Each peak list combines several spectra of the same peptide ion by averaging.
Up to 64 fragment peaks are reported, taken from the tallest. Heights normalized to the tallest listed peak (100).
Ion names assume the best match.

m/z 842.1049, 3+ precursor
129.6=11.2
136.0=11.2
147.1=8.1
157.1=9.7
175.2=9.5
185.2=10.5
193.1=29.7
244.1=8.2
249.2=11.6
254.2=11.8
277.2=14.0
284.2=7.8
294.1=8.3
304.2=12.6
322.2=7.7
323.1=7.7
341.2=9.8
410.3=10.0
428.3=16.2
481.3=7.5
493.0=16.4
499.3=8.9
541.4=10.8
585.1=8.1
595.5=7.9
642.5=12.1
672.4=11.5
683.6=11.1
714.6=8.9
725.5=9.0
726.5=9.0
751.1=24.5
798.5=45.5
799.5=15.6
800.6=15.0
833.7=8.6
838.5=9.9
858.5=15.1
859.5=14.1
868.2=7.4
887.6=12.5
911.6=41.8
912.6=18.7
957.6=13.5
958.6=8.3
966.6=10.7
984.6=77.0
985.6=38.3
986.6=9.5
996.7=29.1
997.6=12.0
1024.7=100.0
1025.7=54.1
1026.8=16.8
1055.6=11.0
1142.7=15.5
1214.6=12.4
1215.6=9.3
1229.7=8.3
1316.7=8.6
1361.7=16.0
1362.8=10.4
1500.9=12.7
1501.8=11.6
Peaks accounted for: 147.1 y1; 322.2 y6(2+); 493.0 y10(2+); 541.4 y5; 642.5 y6; 683.6 b7 or b14-NH3(2+); 751.1 y16(2+); 798.5 b8; 799.5 b8 iso1; 887.6 y9; 911.6 b9; 912.6 b9 iso1; 966.6 y10-H2O; 984.6 y10; 985.6 y10 iso1; 996.7 a10; 1024.7 b10; 1025.7 b10 iso1; 1055.6 y11; 1142.7 y12; 1229.7 y13; 1316.7 y14; 1500.9 y16; 1501.8 y16 iso1
Suggested sequence: RLGAGLDDLLPSSSSAPSSATSGHLK
Est. probability: 99%
PTMs: none
Chemical formula: C106H178N32O39
Calculated mass: 2523.2929 Da
Matched intensity: 57%
Bond coverage: 12 of 25

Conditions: The specimen is from Zea mays. Fragmentation was done with HCD. MS2 resolution: low (0.5 m/z tolerance).